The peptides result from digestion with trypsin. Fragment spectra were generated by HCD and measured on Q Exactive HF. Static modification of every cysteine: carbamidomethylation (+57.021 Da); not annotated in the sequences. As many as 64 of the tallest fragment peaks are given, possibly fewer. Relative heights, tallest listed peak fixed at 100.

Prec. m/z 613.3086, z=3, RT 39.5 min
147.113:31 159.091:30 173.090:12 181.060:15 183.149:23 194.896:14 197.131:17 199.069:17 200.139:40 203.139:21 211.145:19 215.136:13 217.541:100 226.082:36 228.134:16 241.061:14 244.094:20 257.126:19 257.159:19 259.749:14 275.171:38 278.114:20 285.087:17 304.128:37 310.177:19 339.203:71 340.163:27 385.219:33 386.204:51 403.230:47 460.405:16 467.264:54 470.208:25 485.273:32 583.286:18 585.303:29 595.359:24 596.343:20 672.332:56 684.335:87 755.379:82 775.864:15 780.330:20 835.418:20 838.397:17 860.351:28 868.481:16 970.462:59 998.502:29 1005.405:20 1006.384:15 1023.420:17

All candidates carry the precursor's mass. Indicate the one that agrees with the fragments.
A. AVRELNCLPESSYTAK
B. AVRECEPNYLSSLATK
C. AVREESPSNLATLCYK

Answer: C (AVREESPSNLATLCYK). b and y ions matched to peaks: 1 for A, 1 for B and 9 for C.

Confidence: confident
Fragment annotation: 147.113: y(1), 310.177: y(2), 385.219: int. VRE, 386.204: int. SNLA, 470.208: y(3), 583.286: y(4), 585.303: b(5), 672.332: b(6), 684.335: y(5), 755.379: y(6), 838.397: b(8)-18, 970.462: b(9)